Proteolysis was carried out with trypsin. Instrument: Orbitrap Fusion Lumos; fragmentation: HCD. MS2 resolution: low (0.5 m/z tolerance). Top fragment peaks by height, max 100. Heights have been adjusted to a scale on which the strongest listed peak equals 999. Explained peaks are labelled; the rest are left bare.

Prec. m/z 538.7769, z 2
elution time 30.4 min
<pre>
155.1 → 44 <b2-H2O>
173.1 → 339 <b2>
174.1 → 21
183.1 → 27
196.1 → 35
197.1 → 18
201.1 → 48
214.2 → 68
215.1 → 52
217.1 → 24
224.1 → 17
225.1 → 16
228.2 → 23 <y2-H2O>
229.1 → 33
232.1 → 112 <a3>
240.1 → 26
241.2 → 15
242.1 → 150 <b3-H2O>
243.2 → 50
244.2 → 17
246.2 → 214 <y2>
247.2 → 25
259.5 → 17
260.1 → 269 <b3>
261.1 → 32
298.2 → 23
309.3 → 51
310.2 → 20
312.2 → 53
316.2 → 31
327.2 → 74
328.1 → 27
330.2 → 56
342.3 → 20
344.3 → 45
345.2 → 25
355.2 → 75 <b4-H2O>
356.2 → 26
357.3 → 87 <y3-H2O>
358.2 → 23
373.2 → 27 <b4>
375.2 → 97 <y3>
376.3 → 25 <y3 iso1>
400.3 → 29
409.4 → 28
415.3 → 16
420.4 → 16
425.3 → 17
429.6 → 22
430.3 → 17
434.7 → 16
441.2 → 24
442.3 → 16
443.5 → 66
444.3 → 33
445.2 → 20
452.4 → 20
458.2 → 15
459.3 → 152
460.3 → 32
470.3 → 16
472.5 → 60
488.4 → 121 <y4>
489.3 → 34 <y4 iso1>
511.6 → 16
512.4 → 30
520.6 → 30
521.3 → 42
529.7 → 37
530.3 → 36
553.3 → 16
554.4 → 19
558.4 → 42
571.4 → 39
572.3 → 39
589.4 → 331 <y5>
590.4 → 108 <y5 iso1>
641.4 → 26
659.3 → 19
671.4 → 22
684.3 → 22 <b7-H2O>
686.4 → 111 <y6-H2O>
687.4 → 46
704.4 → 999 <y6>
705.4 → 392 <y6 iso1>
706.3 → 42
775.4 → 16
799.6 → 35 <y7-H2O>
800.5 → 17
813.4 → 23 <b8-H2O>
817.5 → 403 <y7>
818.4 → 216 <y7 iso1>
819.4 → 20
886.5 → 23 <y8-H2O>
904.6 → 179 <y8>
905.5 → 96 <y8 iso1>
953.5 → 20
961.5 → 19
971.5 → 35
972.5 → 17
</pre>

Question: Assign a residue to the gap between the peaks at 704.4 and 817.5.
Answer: Measured gap 113.1 versus residue mass 113.1: a match to leucine or isoleucine (L/I).

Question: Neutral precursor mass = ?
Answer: A neutral mass of 1075.539 Da follows from (m/z − 1.00728) × 2.

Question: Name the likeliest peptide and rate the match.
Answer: DGSLDTLEVK
Probability: 99%
Next best: none